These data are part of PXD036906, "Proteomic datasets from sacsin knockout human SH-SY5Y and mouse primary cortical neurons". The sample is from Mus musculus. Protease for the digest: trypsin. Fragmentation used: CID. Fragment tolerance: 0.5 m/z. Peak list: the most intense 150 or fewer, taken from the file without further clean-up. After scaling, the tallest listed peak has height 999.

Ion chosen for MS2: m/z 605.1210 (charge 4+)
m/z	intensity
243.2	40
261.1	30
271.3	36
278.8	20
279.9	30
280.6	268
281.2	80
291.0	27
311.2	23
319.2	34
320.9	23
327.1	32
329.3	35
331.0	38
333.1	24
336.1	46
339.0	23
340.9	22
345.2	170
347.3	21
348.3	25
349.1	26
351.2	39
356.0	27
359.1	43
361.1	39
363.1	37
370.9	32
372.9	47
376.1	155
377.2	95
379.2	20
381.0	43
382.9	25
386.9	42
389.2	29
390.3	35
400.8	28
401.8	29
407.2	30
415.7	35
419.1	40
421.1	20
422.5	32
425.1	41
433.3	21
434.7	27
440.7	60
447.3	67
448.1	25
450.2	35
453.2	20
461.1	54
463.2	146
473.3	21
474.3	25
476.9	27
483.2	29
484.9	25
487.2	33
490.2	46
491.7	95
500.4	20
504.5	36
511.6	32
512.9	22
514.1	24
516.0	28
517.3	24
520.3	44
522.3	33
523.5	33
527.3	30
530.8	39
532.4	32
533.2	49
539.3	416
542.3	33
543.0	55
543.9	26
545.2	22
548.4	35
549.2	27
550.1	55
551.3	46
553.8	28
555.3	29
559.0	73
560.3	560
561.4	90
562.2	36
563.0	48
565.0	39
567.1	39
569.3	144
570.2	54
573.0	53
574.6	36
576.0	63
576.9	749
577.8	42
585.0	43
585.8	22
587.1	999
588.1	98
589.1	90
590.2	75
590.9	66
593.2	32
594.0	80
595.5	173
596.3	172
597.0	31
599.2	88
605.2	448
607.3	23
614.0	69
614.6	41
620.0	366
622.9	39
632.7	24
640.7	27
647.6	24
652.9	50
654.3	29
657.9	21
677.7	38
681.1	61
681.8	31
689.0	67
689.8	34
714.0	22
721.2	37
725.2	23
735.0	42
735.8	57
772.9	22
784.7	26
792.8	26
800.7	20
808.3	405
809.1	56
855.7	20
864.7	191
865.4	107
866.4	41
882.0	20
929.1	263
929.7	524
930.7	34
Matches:
1) (+229.16)-K(+229.16)LIDALIENFLEPSK(+229.16) | 0.99
Modified residues: a TMT 6/10/11-plex tag on the N-terminus, a TMT 6/10/11-plex tag on K1 and a TMT 6/10/11-plex tag on K15; Calculated monoisotopic mass: 2416.4550 Da; Precursor error: -0.0 ppm; Explained intensity: 21%; Backbone bonds with an ion: 5 of 14; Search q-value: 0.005; Protein: Glucose 1,6-bisphosphate synthase (Pgm2l1, Q8CAA7); Location: 599-613; Organism: Mus musculus; Measured neutral mass: 2416.455 Da
Interpreted peaks:
y3(2+)	280.6
y4(2+)	345.2
y1	376.1
y2	463.2
y3	560.3
y3 iso1	561.4
b10(2+)	808.3
b11(2+)	865.4
b12(2+)	929.7